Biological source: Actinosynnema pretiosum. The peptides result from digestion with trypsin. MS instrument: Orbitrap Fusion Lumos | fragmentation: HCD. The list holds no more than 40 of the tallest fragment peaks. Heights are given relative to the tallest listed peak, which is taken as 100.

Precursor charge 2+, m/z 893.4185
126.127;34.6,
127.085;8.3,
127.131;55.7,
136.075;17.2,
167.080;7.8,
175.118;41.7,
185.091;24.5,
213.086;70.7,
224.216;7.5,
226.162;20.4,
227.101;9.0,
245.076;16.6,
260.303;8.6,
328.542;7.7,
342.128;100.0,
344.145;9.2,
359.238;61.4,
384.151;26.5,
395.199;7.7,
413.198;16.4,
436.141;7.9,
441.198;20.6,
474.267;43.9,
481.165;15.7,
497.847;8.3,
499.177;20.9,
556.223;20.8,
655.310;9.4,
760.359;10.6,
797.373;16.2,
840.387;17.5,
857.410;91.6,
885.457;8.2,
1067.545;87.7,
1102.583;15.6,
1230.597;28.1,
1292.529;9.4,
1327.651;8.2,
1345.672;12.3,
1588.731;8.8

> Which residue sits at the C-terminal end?
R, arginine.

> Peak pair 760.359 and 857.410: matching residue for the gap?
Gap 97.051: proline (P), residue mass 97.053.

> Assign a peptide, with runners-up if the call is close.
1) PDEVDYPIPGNDDAIR, 99%

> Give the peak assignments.
b_3	342.128
y_8	857.410
y_10	1067.545
b_2	213.086
y_3	359.238
y_4	474.267
y_1	175.118
y_11	1230.597
internal-PGND	384.151
a_2	185.091
internal-PGNDD	499.177
b_5	556.223
b_4	441.198
y_8-NH3	840.387
immonium Y	136.075
internal-DE	245.076
y_7	760.359
internal-DEV	344.145

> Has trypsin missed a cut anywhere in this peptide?
No site was missed.

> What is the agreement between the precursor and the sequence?
Calculated m/z 893.4181 implies an error of +0.4 ppm.

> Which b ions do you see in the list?
b2, b3, b4 and b5.

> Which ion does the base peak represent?
m/z 342.128 represents b_3, namely the first 3 residues (PDE), charge 1+.